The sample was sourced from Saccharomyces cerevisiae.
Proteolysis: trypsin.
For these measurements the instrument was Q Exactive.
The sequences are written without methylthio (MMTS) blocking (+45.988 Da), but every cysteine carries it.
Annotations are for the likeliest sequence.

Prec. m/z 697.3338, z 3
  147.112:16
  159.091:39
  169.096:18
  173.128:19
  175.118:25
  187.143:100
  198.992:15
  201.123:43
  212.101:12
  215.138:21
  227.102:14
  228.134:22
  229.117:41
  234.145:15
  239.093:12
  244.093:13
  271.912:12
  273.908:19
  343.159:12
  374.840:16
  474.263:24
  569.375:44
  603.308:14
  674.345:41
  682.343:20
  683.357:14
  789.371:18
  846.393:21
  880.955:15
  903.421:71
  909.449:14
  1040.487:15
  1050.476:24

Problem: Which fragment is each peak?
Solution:
- y1, 175.118
- y4, 474.263
- y5, 603.308
- y6, 674.345
- y7, 789.371
- y8, 846.393
- y9, 903.421
- y10, 1050.476
- b2, 229.117
- b3, 343.159
- b6, 682.343
- a2, 201.123
- int(NP), 212.101
- int(PE), 227.102
- int(VQ), 228.134
- int(EN), 244.093

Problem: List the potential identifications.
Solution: VENPEIVQMFGGN[+0.9840]AEGLER
Estimated probability: 0.99

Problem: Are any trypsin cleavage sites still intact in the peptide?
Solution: The peptide contains none.

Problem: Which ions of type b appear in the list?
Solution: b2, b3 and b6.

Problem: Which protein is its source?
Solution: 1,3-beta-glucan synthase component FKS1 (FKS1, P38631), residues 970 to 988.